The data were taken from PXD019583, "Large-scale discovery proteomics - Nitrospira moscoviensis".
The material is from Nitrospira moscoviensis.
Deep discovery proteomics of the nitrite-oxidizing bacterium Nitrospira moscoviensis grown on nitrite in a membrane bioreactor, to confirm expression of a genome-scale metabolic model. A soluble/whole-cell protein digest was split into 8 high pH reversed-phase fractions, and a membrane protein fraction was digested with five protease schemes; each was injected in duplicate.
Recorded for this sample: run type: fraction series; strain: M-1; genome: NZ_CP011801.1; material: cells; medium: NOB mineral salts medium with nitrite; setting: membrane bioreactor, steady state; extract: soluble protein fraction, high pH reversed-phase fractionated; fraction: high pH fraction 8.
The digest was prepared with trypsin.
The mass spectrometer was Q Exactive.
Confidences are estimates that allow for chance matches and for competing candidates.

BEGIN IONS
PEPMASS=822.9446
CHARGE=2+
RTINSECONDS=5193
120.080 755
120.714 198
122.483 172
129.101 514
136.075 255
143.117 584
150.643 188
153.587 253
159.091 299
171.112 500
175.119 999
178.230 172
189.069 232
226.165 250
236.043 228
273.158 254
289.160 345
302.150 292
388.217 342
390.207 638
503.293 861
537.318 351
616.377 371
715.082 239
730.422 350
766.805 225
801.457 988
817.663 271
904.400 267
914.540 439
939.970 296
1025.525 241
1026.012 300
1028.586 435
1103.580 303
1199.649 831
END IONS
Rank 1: AVAGFGNNLANILTGGR
Reliability: 99%
Modifications: none
Error: +0.2 ppm
Share of listed intensity explained: 57%
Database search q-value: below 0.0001
From protein: Haemolysin-type calcium binding-related domain-containing protein (NITMOv2_1155, A0A0K2G9D8)
Location: 2072-2088
Protein's organism: Nitrospira moscoviensis
Measured neutral mass: 1643.875 Da
Fragment matches:
Imm-F 120.080
a2 143.117
b2 171.112
y1 175.119
y3 289.160
y4 390.207
y5 503.293
y6 616.377
y7 730.422
y8 801.457
y9 914.540
y10 1028.586
y12 1199.649